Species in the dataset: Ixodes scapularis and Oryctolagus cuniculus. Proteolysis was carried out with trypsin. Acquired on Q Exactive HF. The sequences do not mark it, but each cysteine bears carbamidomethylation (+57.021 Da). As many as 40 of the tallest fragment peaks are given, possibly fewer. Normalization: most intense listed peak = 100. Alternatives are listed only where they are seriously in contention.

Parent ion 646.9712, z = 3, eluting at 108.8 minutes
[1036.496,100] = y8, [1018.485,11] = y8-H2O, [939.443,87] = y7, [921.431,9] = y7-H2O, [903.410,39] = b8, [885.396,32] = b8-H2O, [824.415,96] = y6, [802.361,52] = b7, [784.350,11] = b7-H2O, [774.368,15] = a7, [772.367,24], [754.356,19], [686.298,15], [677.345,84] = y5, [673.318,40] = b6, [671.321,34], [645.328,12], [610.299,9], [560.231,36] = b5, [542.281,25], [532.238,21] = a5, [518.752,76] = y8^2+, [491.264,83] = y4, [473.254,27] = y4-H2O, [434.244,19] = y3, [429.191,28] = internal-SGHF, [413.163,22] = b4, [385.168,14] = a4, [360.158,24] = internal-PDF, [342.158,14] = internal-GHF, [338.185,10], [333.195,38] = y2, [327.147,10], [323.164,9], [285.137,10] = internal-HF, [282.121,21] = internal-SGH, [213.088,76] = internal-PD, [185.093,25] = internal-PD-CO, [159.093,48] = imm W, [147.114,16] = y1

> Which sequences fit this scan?
MSGHFLETPDFWGTWK, probability 99%

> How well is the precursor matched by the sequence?
From the calculated m/z, 646.9663, an error of +7.6 ppm follows.

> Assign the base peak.
The ion y8 gives the peak at m/z 1036.496; it corresponds to the last 8 residues (PDFWGTWK), charge 1+.

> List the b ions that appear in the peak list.
b4, b5, b6, b7 and b8.

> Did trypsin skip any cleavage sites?
Zero.